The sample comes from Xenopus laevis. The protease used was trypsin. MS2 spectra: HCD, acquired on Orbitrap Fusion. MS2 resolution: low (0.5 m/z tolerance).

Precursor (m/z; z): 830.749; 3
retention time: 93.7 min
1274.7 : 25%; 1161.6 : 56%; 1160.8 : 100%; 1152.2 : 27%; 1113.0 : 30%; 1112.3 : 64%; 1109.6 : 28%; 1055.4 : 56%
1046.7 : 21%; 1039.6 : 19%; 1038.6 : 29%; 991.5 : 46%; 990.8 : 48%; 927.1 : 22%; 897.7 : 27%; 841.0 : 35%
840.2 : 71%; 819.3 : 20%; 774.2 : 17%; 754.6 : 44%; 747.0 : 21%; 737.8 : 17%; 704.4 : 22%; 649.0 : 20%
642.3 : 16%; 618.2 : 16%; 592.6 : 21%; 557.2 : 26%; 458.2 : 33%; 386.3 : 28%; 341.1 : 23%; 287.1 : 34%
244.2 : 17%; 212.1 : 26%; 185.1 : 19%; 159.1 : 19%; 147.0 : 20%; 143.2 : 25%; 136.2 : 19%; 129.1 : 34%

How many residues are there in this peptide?
It contains 21 residues.

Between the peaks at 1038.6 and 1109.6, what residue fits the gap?
They sit 71.0 apart, and that matches alanine (A) (residue mass 71.0).

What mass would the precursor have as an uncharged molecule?
The value is 2489.225 Da, the product of (m/z − 1.00728) and 3.

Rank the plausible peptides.
1. GLPNEWDWRNIAGYNFVSPVR, firm, 99%

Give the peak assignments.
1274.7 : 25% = none; 1161.6 : 56% = none; 1160.8 : 100% = y19(2+); 1152.2 : 27% = none; 1113.0 : 30% = none; 1112.3 : 64% = y18(2+); 1109.6 : 28% = y10; 1055.4 : 56% = y17(2+)
1046.7 : 21% = none; 1039.6 : 19% = y9 iso1; 1038.6 : 29% = y9; 991.5 : 46% = none; 990.8 : 48% = y16(2+); 927.1 : 22% = none; 897.7 : 27% = y15(2+); 841.0 : 35% = none
840.2 : 71% = y14(2+); 819.3 : 20% = none; 774.2 : 17% = y19(3+); 754.6 : 44% = none; 747.0 : 21% = none; 737.8 : 17% = none; 704.4 : 22% = y6; 649.0 : 20% = none
642.3 : 16% = none; 618.2 : 16% = none; 592.6 : 21% = none; 557.2 : 26% = y5; 458.2 : 33% = y4; 386.3 : 28% = none; 341.1 : 23% = none; 287.1 : 34% = none
244.2 : 17% = none; 212.1 : 26% = none; 185.1 : 19% = none; 159.1 : 19% = imm(W); 147.0 : 20% = none; 143.2 : 25% = a2; 136.2 : 19% = imm(Y); 129.1 : 34% = none

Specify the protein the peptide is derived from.
Dipeptidyl peptidase 1 (ctsc.S, A0A974DKC5), residues 225 to 245.

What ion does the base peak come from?
The peak at m/z 1160.8 is assigned to y19(2+), which represents the last 19 residues (PNEWDWRNIAGYNFVSPVR), charge 2+.